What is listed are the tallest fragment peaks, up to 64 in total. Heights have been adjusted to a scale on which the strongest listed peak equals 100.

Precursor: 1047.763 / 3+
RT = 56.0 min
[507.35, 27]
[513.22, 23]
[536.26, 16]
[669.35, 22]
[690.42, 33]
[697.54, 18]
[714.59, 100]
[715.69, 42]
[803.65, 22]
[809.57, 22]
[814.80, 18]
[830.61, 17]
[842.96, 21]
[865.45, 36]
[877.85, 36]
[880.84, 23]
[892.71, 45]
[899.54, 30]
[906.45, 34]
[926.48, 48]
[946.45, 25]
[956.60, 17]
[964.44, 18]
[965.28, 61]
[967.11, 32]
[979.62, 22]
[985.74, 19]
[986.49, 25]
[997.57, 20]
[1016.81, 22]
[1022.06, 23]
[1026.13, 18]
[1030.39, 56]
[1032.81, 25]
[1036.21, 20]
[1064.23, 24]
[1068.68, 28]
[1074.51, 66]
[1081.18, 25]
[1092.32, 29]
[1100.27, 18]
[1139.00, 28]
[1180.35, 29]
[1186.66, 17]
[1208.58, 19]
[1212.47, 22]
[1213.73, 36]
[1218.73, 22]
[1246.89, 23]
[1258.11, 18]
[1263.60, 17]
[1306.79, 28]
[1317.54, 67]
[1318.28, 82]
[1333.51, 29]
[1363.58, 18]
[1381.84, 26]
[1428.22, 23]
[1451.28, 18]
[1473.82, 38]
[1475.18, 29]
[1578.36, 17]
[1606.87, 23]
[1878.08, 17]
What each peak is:
  507.35 y4
  865.45 y7 +QMV
  1212.47 y10 +TMD
  1208.58 y21(2+)
  906.45 y24(3+) +GED
  926.48 b9
  965.28 b18(2+)
  1139.00 b21(2+) +TMD
  1318.28 b24(2+) +QMV
  946.45 b26(3+) +SN
  1363.58 b13-NH3
  956.60 b18-H2O(2+)
  1475.18 b27-H2O(2+)
Assignment: GHN(+0.98)DGEDSLTHTDVSSFQ(+0.98)TMDQMVSNMR
Est. probability: 40%
Competing matches: GHNDGEDSLTHTDVSSFQ(+0.98)TMDQMVSNMR isolated at M+1 [25%]; GHN(+0.98)DGEDSLTHTDVSSFQTMDQMVSNMR isolated at M+1 [15%]; something else [20%]

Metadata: Sample origin: Homo sapiens. Protein cleavage by trypsin. Instrument used: LTQ Orbitrap Velos. Fragmentation used: CID. Fragment tolerance: 0.5 m/z.